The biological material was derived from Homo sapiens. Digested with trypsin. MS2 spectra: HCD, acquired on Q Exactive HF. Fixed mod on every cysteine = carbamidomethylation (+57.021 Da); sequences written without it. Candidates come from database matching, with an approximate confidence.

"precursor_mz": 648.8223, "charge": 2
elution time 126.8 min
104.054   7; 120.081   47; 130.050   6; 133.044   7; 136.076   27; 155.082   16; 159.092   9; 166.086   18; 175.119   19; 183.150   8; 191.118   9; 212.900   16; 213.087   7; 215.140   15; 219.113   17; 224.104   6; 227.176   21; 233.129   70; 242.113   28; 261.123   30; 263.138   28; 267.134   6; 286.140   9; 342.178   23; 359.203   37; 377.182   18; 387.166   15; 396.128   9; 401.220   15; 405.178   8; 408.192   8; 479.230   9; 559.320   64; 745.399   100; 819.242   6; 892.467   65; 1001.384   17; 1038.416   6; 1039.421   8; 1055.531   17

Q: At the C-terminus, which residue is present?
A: That is arginine (R).

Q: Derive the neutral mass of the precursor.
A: The calculation (m/z − 1.00728) × 2 returns 1295.630 Da.

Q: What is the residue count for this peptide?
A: It has 11 residues.

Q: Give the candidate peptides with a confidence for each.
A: SGPYFWSLPSR [0.99]

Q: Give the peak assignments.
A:
- F immonium, 120.08
- Y immonium, 136.08
- internal-GP, 155.08
- W immonium, 159.09
- y1, 175.12
- b3-H2O, 224.10
- internal-PY-CO, 233.13
- b3, 242.11
- internal-PY, 261.12
- y3-NH3, 342.18
- y3, 359.20
- a4, 377.18
- b4-H2O, 387.17
- b4, 405.18
- internal-PYF, 408.19
- y5, 559.32
- y6, 745.40
- y7, 892.47
- y8, 1055.53

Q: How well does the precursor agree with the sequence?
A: The theoretical value, m/z 648.8222, yields a relative error of +0.1 ppm.

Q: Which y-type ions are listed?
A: y1, y3, y5, y6, y7 and y8.

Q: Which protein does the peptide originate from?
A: Basement membrane-specific heparan sulfate proteoglycan core protein (HSPG2, P98160), residues 986 to 996.